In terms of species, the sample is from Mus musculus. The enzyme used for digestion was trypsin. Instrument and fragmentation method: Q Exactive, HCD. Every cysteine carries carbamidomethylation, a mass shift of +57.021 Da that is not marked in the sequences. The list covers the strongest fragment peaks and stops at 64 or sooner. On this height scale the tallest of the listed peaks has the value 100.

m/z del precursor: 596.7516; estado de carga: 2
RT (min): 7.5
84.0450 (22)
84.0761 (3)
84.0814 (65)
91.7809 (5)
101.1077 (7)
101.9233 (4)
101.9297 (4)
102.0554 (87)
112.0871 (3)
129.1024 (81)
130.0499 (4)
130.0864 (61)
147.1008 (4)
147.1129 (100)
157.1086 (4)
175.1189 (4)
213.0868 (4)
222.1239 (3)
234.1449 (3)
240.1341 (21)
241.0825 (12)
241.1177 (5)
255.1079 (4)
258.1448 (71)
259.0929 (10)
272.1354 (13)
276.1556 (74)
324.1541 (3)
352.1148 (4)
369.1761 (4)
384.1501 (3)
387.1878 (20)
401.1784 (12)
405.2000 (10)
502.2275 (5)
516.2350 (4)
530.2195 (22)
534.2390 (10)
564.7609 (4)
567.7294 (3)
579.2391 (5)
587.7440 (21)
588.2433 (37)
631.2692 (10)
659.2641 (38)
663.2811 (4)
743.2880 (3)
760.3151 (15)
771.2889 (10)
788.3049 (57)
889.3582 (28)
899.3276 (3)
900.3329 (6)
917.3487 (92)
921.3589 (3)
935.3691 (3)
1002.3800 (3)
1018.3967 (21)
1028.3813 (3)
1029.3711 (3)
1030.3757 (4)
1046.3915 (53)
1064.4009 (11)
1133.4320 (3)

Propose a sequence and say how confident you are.
RDEEEEEEK (prob. 99%)

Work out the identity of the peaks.
147.11  y1 +K
276.16  y2 +E
405.20  y3 +E
534.24  y4 +E
663.28  y5 +E
272.14  b2 +RD
401.18  b3 +E
530.22  b4 +E
659.26  b5 +E
788.30  b6 +E
917.35  b7 +E
1046.39  b8 +E
129.10  y1-H2O
130.09  y1-NH3
258.14  y2-H2O
387.19  y3-H2O
516.24  y4-H2O
255.11  b2-NH3
384.15  b3-NH3
1028.38  b8-H2O
1029.37  b8-NH3
502.23  a4
631.27  a5
760.32  a6
889.36  a7
1018.40  a8
587.74  parent-H2O^2
588.24  parent-NH3^2
241.08  internal EE-H2O
259.09  internal EE
84.05  E-H2O immonium
84.08  K-NH3 immonium
101.11  K immonium
102.06  E immonium
112.09  R-NH3 immonium

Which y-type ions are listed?
y1, y2, y3, y4 and y5.